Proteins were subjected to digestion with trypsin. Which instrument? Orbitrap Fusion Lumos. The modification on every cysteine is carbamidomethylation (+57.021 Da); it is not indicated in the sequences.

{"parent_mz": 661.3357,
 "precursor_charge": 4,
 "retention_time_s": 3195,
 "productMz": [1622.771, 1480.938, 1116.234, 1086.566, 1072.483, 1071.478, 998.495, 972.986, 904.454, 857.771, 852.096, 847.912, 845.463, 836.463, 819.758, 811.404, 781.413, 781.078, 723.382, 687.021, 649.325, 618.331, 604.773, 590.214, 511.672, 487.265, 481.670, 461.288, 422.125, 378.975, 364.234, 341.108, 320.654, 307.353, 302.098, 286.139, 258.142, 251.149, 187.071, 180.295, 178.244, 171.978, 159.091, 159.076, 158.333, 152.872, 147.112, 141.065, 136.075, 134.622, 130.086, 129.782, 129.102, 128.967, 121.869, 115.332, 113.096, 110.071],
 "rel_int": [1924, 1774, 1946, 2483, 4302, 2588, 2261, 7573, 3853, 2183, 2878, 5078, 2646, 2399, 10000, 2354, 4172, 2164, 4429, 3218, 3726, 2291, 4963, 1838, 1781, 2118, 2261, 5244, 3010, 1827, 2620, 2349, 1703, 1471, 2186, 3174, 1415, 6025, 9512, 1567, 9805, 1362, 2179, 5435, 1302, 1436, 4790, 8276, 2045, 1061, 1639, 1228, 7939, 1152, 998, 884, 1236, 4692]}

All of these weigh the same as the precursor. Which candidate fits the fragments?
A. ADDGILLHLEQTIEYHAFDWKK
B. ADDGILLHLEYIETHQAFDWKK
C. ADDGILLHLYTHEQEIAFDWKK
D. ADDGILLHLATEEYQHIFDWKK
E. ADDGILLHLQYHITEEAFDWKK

ADDGILLHLATEEYQHIFDWKK, labeled D. Match counts for b and y ions: 10 for A, 10 for B, 10 for C, 12 for D and 10 for E.

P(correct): 99%
Fragment matches:
- 110.071: Imm-H
- 129.102: y_1-H2O
- 130.086: y_1-NH3
- 136.075: Imm-Y
- 147.112: y_1
- 159.076: a_2
- 159.091: Imm-W
- 187.071: b_2
- 286.139: int. DGI
- 302.098: b_3
- 341.108: b_4-H2O
- 364.234: int. LLH
- 461.288: y_3
- 487.265: y_7^2+
- 723.382: y_5
- 781.078: y_19^3+
- 781.413: y_19^3+ M+1
- 836.463: y_6
- 847.912: y_13^2+
- 857.771: y_21^3+
- 904.454: y_14^2+
- 972.986: y_15^2+